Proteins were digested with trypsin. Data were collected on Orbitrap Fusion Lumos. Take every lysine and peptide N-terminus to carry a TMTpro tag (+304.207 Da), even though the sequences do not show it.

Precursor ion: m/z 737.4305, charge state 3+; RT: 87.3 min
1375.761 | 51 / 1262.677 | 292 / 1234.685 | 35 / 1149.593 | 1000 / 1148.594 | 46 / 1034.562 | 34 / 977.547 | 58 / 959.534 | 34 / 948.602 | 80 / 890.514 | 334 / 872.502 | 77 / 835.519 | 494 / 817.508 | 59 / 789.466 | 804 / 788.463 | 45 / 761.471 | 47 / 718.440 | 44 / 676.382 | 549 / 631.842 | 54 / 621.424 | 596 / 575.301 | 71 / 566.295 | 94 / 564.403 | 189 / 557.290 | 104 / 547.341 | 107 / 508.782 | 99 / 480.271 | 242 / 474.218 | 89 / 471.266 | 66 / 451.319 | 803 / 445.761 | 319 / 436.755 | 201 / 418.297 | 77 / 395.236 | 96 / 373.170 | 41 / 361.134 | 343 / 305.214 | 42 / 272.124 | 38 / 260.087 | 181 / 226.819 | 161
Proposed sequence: LEEITSGDLIVDGLK, very strong
Modifications: only the fixed ones
Molecular formula: C86[13C]14H170N18[15N]4O32
Calculated monoisotopic mass: 2209.2703 Da
Bond coverage: 13 of 14
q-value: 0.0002
Observed mass: 2209.270 Da
Peak identities:
| m/z | ion |
|---|---|
| 1149.593 | b8 |
| 789.466 | b4 |
| 451.319 | y1 |
| 621.424 | y3 |
| 676.382 | b3 |
| 835.519 | y5 |
| 361.134 | internal TSGD |
| 890.514 | b5 |
| 1262.677 | b9 |
| 564.403 | y2 |
| 260.087 | internal SGD |
| 547.341 | b2 |
| 948.602 | y6 |
| 418.297 | b1 |
| 872.502 | b5-H2O |
| 817.508 | y5-H2O |
| 977.547 | b6 |
| 1375.761 | b10 |
| 761.471 | a4 |
| 718.440 | y4-H2O |
| 305.214 | cleaved tag |
| 373.170 | internal SGDL |
| 272.124 | internal VDG |
| 1234.685 | a9 |
| 1034.562 | b7 |
| 959.534 | b6-H2O |